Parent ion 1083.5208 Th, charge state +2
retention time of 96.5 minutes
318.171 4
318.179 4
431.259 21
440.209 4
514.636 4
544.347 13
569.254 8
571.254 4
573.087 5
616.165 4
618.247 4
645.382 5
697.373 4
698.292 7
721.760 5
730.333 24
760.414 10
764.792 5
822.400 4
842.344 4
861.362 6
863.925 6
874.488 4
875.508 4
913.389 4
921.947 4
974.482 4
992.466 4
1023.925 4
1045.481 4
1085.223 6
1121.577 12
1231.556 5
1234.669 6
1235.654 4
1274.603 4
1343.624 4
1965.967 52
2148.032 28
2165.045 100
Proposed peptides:
* AEPAAEEYALM(+15.99)TIDTIINGK (99%)
Theoretical neutral mass: 2165.0562 Da; Mass error: -13.5 ppm; Cleavages seen: 12 of 19; Taxon: Bos taurus; Order not fixed by the main ion series: A1-E2, P3-A5, M11-I13, N18-K20
Fragment matches:
318.179,y3
431.259,y4
440.209,b5
544.347,y5
569.254,b6
645.382,y6
698.292,b7
760.414,y7
861.362,b8
863.925,y15^2
974.482,y18-H2O^2
1045.481,b10
1121.577,y10
1234.669,y11
1965.967,y18

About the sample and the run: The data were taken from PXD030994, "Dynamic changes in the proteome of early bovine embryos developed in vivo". The sample was sourced from Bos taurus. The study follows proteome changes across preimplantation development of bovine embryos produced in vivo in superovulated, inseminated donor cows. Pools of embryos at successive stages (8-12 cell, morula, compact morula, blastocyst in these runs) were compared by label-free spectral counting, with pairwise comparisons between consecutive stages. The sample: strain: Holstein (donor dams); material: pooled embryos; setting: developed in vivo; time: blastocyst. For digestion, trypsin was used. Acquisition instrument: timsTOF Pro.